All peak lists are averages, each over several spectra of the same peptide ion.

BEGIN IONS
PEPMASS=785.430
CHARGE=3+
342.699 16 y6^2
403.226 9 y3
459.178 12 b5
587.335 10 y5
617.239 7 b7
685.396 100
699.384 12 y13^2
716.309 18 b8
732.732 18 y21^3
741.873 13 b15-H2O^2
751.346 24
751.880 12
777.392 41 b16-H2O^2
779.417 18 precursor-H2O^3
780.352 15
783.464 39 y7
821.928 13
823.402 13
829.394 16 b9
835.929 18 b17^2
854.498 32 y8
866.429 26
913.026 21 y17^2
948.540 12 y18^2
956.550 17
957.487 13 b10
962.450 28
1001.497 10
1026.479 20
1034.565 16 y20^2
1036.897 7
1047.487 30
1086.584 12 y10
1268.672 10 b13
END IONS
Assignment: GTQGDASVLKPTLMTAVPAILDR
Estimated probability: 99%
Runners-up: none close
Mods: none
Formula: C102H176N28O33S
Matched intensity: 54%

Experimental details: In terms of species, the sample is from Zea mays. Peptides were fragmented with CID.